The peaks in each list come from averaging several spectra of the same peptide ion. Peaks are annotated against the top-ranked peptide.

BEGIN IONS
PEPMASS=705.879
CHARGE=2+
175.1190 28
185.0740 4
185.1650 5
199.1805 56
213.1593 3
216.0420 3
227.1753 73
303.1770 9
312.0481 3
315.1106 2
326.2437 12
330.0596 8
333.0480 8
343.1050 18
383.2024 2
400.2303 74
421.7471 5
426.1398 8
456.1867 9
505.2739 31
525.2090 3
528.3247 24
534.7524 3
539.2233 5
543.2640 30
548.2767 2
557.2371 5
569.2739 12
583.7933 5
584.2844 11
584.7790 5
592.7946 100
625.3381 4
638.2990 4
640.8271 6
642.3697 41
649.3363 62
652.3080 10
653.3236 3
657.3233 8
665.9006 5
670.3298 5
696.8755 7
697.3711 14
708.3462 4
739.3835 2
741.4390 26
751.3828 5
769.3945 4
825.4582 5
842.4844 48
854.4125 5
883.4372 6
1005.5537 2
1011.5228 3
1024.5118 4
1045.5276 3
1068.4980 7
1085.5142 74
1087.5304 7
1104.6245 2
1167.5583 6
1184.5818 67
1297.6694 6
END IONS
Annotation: {"175.1190": "y1", "303.1770": "y2", "400.2303": "y3", "528.3247": "y4", "642.3697": "y5", "741.4390": "y6", "842.4844": "y7", "421.7471": "y7++", "1085.5142": "y8", "543.2640": "y8++", "1184.5818": "y9", "592.7946": "y9++", "1297.6694": "y10", "649.3363": "y10++", "227.1753": "b2", "326.2437": "b3", "569.2739": "b4", "769.3945": "b6", "883.4372": "b7", "1011.5228": "b8", "383.2024": "y3-NH3", "625.3381": "y5-NH3", "825.4582": "y7-NH3", "534.7524": "y8-NH3++", "1167.5583": "y9-NH3", "583.7933": "y9-H2O++", "584.2844": "y9-NH3++", "640.8271": "y10-NH3++", "652.3080": "b5-H2O", "751.3828": "b6-H2O", "199.1805": "a2", "696.8755": "precursor-H2O++", "697.3711": "precursor-NH3++", "185.1650": "int. LV-CO", "213.1593": "int. LV", "315.1106": "int. VY(+79.97)-CO", "343.1050": "int. VY(+79.97)", "456.1867": "int. LVY(+79.97)", "557.2371": "int. LVY(+79.97)T", "216.0420": "immonium Y(ph)", "584.7790": "y9-NH3++ isotope"}
Proposed sequence: ILVY(+79.97)TVNKPQR
Est. probability: 99%
Modified residues: phosphorylation on Y4 | Molecular formula: C61H104N17O19P | Calculated mass: 1409.7432 Da | Intensity explained: 87% | Protein match: Glycerophosphodiester phosphodiesterase, cytoplasmic (ugpQ, P10908) | Residues: 210-220 | Order not fixed by the main ion series: none

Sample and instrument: The origin of the sample is Escherichia coli. Fragmentation by HCD.